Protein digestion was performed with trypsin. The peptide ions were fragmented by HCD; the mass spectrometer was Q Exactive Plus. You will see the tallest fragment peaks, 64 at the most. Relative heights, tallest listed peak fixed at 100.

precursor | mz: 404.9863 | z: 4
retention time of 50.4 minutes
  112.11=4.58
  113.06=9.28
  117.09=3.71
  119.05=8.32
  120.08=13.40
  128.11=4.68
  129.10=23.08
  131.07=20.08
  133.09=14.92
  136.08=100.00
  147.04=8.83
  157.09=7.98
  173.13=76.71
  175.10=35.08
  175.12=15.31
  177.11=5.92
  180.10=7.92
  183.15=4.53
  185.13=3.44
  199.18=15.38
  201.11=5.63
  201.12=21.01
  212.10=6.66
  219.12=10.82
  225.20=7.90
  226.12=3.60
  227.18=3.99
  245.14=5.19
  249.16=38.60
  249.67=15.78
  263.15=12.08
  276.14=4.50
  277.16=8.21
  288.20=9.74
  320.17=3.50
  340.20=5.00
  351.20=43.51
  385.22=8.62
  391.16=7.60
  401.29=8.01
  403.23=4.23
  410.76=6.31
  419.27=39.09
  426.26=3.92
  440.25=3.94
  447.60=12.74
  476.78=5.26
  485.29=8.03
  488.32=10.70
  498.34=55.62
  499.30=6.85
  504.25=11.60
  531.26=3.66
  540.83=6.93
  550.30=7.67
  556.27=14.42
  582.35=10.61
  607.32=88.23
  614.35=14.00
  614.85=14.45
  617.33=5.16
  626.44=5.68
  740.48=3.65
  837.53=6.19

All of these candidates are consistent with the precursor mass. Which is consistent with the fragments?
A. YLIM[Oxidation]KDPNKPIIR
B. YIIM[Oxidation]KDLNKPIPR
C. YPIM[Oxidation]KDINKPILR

A
Number of matched b and y ions: 15 for A, 9 for B and 8 for C.

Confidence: 99%
Peak labels: 136.08 [Imm-Y], 498.34 [y4], 419.27 [y7²⁺], 249.16 [a2], 249.67 [y4²⁺], 175.12 [y1], 614.85 [y10²⁺ M+1], 614.35 [y10²⁺], 447.60 [y11³⁺], 504.25 [int IM[Oxidation]KD], 582.35 [y10-CH4SO²⁺], 288.20 [y2], 277.16 [b2], 485.29 [y12³⁺], 401.29 [y3], 391.16 [int M[Oxidation]KD], 540.83 [y9²⁺], 410.76 [y7-NH3²⁺], 837.53 [y7], 626.44 [y5], 476.78 [y8²⁺], 340.20 [int PNK], 740.48 [y6]